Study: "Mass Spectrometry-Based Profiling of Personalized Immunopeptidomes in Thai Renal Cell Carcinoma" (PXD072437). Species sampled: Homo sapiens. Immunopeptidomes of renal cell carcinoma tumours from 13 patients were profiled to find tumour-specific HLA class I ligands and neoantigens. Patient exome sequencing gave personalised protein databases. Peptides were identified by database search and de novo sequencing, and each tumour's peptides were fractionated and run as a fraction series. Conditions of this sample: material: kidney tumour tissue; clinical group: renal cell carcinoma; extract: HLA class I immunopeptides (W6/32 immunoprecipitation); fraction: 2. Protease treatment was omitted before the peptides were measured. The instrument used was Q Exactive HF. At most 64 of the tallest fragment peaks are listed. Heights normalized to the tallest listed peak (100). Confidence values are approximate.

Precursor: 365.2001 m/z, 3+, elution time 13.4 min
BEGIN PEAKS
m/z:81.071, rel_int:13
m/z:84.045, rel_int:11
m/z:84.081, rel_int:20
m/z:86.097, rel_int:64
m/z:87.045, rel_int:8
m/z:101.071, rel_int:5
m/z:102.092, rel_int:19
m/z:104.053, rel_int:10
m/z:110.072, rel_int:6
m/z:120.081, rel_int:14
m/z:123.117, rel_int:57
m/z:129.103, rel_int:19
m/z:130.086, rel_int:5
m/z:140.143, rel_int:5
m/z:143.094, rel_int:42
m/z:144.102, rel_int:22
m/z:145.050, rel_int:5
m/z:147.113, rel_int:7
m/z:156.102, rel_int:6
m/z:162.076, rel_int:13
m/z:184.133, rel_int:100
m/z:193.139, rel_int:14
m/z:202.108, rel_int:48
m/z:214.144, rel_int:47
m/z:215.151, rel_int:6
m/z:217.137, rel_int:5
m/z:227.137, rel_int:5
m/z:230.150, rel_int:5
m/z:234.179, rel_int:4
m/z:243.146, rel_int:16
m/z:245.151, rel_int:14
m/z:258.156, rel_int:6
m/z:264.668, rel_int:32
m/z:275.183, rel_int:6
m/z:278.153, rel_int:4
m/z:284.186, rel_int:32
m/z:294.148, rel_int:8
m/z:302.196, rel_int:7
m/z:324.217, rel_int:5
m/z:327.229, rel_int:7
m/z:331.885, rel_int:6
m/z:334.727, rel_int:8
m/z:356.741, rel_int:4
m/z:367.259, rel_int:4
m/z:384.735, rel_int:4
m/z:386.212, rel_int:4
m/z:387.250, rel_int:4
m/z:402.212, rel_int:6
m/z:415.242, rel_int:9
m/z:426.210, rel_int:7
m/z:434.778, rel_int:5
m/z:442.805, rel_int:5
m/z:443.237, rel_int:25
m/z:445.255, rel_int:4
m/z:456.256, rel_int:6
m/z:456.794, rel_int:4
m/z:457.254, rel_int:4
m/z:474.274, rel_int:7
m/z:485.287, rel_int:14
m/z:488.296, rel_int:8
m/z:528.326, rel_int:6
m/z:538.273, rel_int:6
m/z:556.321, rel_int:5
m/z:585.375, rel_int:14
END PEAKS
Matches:
#1 RTQGLMIM(ox)K (prob. 0.85)
#2 RTQGLM(ox)IMK (prob. 0.15)
The site of the modification is ambiguous.
Calculated mass: 1092.5784 Da | Mass error: +0.1 ppm | Matched intensity: 26% | From protein: Receptor-interacting serine/threonine-protein kinase 1 (RIPK1, Q13546) | Organism: Homo sapiens
Marked peaks (top candidate): 84.05 imm Q-NH3 | 84.08 imm K-NH3 | 86.10 imm L/I | 101.07 imm Q | 104.05 imm M | 129.10 y1-H2O | 130.09 y1-NH3 | 147.11 y1 | 230.15 y2-CH4SO | 258.16 b2 | 294.15 y2 | 386.21 b3 | 415.24 a4 | 426.21 b4-NH3 | 443.24 b4 | 474.27 y4-CH4SO | 528.33 a5 | 538.27 y4 | 556.32 b5